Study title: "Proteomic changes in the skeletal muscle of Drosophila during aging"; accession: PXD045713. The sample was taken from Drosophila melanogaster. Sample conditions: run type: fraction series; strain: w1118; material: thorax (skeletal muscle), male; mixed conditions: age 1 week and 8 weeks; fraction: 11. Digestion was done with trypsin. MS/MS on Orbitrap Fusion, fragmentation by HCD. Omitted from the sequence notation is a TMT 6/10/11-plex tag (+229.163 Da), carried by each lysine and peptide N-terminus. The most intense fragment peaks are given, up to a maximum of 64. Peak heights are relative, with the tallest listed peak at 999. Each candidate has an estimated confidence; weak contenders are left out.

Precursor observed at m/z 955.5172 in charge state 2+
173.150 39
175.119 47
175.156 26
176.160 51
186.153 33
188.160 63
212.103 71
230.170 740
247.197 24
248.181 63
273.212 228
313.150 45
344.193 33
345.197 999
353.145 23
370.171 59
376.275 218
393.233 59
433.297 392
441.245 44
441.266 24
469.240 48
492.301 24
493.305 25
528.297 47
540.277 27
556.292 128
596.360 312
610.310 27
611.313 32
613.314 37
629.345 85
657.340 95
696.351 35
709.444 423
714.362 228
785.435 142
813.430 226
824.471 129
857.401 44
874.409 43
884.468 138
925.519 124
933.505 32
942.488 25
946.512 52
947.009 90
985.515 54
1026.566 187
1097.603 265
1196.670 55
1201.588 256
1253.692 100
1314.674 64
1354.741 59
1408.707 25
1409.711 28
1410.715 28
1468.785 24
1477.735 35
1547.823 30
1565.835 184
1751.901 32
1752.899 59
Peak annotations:
y1 +K	376.275
y2 +G	433.297
y3 +Y	596.360
y4 +L	709.444
y5 +D	824.471
y6 +T	925.519
y7 +T	1026.566
y8 +A	1097.603
y9 +V	1196.670
y10 +G	1253.692
y11 +T	1354.741
y12 +N	1468.785
y13 +P	1565.835
b1 +D	345.197
b3 +PN	556.292
b4 +T	657.340
b5 +G	714.362
b6 +V	813.430
b7 +A	884.468
b8 +T	985.515
b10 +TD	1201.588
b11 +L	1314.674
b12 +Y	1477.735
y13-H2O	1547.823
b5-H2O	696.351
a3	528.297
a4	629.345
a6	785.435
precursor-H2O++	946.512
precursor-NH3++	947.009
PN internal	212.103
PNT internal	313.150
PNTG internal	370.171
PNTGV internal	469.240
PNTGVA internal	540.277
cleaved tag	230.170
Potential peptides: {"DPNTGVATTDLYGK": "99%"}
Chemical formula: C78[13C]8H138N18[15N]2O28
Calculated monoisotopic mass: 1909.0199 Da
Bonds covered: 13 of 13
Source protein: Neuroendocrine convertase 2 (amon, Q9VBC7)
Protein positions: 390-403
Species: Drosophila melanogaster
Precursor neutral mass: 1909.020 Da
Order not fixed by the main ion series: none